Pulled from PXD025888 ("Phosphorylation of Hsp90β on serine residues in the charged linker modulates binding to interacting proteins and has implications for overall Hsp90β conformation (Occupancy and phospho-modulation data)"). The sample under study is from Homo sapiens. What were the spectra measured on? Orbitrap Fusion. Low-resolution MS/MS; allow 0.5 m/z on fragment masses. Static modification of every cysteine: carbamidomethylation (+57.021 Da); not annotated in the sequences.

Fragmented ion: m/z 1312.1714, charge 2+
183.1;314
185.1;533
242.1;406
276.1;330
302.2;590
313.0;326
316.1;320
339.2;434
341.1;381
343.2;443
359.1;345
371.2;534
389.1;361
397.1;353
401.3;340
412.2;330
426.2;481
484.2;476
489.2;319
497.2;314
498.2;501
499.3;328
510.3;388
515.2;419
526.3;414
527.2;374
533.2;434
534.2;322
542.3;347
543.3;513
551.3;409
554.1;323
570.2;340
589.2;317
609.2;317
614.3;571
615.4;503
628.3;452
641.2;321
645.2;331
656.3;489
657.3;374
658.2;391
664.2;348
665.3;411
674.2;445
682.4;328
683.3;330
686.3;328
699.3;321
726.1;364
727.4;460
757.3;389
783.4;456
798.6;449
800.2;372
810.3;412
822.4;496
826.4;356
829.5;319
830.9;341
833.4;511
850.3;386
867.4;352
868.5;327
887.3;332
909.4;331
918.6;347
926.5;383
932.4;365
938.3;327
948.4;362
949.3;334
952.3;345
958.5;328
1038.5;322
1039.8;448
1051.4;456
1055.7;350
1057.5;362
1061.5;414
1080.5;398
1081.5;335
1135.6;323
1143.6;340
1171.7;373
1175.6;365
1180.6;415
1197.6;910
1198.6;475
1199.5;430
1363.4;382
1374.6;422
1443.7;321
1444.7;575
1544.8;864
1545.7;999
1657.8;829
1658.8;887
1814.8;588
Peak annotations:
1545.7: y14 isotope
1197.6: y11
1658.8: y15 isotope
1544.8: y14
1657.8: y15
302.2: y2
614.3: y5
543.3: y4
1198.6: y11 isotope
727.4: y6
798.6: y7
533.2: b5-H2O
1180.6: b11
1061.5: b10-H2O
810.3: b7
551.3: b5
850.3: b8-NH3
926.5: y8
948.4: b9-H2O
867.4: b8
664.2: b6-H2O
682.4: b6
1443.7: y13
829.5: y15++
Call: SSFQTMQGVITMDGTLQALAQIFK[Label:13C(6)15N(2)]
Confidence in the match: 99%
Could also be: n/a
PTMs: a heavy SILAC label on K24
Formula: C109[13C]6H187N27[15N]2O36S2
Calculated mass: 2622.3277 Da
Bond coverage: 14 of 23
Neutral mass: 2622.328 Da